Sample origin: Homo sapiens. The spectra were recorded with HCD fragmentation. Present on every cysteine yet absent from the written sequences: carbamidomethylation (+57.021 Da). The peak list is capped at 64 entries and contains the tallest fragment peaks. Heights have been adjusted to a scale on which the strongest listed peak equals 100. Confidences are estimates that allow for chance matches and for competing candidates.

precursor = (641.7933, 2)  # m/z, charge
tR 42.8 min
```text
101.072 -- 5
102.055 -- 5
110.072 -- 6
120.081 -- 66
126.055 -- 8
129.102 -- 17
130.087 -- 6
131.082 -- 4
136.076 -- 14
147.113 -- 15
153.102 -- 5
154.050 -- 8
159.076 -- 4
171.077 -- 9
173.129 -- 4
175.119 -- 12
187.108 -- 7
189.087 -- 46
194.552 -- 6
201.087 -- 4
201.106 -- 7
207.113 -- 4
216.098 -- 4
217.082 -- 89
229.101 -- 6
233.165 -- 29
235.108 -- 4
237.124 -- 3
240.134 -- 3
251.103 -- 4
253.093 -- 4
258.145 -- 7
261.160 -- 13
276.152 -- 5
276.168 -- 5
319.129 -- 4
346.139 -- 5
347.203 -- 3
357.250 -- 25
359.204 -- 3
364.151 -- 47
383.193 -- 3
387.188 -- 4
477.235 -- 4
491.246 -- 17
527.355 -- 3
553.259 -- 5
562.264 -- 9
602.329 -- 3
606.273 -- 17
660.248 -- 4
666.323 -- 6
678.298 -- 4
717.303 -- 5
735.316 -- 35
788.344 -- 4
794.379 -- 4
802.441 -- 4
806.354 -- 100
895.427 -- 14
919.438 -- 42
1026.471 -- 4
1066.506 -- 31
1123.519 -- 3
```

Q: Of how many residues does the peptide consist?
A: Peptide length = 11 residues.

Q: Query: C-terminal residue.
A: Lysine, written K.

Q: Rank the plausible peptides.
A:
- SEFLAEDSQEK (near certain, 99%)

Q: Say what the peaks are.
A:
806.354	y7
217.082	b2
120.081	Imm-F
364.151	b3
189.087	a2
919.438	y8
735.316	y6
1066.506	y9
233.165	internal FL-28
491.246	y4
606.273	y5
129.102	y1-18
147.113	y1
261.160	internal FL
258.145	y2-18
130.087	y1-17
102.055	Imm-E
101.072	Imm-Q
276.152	y2
717.303	y6-18
346.139	b3-18
201.087	internal AE
788.344	y7-18
477.235	b4
216.098	internal SQ
387.188	y3-17

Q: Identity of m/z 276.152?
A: Assignment for m/z 276.152: y2, i.e. the last 2 residues (EK), charge 1+.